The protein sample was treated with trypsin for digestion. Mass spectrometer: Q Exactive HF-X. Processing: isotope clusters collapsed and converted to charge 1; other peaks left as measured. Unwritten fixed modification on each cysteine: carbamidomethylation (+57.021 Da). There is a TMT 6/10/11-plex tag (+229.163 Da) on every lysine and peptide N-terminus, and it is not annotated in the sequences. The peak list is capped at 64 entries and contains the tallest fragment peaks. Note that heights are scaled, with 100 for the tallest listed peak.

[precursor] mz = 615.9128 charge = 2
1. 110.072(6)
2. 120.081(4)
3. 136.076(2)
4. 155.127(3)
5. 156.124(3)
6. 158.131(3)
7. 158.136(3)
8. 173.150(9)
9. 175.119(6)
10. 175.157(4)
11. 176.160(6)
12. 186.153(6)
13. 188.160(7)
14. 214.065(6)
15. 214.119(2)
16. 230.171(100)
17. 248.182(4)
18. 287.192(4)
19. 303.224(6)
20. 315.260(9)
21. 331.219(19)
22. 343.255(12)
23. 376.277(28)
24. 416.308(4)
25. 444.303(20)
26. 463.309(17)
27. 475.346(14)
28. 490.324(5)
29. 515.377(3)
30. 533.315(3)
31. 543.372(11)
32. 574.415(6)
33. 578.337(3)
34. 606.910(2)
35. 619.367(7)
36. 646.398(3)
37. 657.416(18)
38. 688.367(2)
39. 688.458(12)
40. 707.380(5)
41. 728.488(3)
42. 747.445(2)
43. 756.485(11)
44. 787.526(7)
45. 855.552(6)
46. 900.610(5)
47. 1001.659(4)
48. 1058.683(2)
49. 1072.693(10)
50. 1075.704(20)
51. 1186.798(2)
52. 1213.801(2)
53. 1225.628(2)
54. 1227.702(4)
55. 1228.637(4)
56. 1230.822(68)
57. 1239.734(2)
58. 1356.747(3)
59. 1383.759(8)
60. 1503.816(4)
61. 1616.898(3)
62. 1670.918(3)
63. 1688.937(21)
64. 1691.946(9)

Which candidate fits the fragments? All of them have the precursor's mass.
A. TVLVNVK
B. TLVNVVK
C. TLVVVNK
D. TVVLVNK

Answer: B, TLVNVVK. Matches among the b and y ions: 8 for A, 12 for B, 9 for C and 5 for D.

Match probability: 99%
Ions assigned:
intact tag: 230.171
a1: 303.224
b1: 331.219
y1: 376.277
a2: 416.308
b2: 444.303
y2: 475.346
a3: 515.377
b3: 543.372
y3: 574.415
prec-H2O++: 606.910
b4: 657.416
y4: 688.458
a5: 728.488
b5: 756.485
y5: 787.526
b6: 855.552
y6: 900.610
prec: 1230.822